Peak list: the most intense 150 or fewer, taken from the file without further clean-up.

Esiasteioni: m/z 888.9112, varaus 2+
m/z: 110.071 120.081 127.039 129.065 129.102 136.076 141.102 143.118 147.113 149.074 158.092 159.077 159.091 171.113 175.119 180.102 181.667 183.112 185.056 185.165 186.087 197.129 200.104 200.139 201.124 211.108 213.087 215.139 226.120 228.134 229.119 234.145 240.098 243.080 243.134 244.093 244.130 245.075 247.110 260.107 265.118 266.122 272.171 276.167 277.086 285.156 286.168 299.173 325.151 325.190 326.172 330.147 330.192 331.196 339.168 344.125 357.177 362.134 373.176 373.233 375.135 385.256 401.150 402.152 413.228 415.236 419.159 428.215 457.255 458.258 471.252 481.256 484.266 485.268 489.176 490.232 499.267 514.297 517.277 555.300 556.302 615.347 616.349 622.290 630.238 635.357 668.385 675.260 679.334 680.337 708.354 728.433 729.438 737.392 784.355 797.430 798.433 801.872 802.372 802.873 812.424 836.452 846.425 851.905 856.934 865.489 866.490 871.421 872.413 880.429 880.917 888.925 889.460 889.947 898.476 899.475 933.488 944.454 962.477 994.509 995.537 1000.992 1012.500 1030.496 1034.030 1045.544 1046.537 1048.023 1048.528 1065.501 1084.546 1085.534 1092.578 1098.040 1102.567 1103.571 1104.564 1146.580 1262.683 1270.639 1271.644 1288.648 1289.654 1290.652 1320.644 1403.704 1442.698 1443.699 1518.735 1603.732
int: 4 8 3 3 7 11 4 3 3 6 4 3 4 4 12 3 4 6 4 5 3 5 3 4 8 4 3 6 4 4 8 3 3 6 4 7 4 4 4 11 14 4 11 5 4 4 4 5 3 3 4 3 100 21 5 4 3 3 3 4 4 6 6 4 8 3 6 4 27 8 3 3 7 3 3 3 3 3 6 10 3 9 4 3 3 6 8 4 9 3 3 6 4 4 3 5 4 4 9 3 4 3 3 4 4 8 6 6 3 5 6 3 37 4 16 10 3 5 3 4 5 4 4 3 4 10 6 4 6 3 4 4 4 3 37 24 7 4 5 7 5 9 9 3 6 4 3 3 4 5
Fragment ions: 175.12 -> y1, 276.17 -> y2, 413.23 -> y3, 484.27 -> y4, 555.30 -> y5, 668.39 -> y6, 797.43 -> y7, 898.48 -> y8, 1045.54 -> y9, 1102.57 -> y10, 1288.65 -> y11, 260.11 -> b2, 375.14 -> b3, 489.18 -> b4, 675.26 -> b5, 158.09 -> y1-17, 1084.55 -> y10-18, 1085.53 -> y10-17, 1270.64 -> y11-18, 243.08 -> b2-17, 110.07 -> immonium H, 120.08 -> immonium F, 159.09 -> immonium W, 485.27 -> y4 isotope, 556.30 -> y5 isotope, 798.43 -> y7 isotope, 899.48 -> y8 isotope, 1103.57 -> y10 isotope, 1104.56 -> y10 2nd isotope, 1271.64 -> y11-18 isotope, 1289.65 -> y11 isotope, 1290.65 -> y11 2nd isotope
Ranked matches:
- MQDNWGFTELAAHTR (confidence 99%)
Monoisotopic mass: 1775.8050 Da
Error: +1.6 ppm
Intensity explained: 27%
Bond coverage: 13 of 14
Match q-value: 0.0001
Protein: Bacterioferritin BfrA (bfr, P9WPQ9)
Protein positions: 31-45
Residues whose order the peaks leave open: M1-Q2

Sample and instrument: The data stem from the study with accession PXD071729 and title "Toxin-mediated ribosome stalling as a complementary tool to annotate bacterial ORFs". The biological material was derived from Mycobacterium tuberculosis H37Rv. The peptides come from proteins digested with trypsin. The mass spectrometer was Orbitrap Eclipse.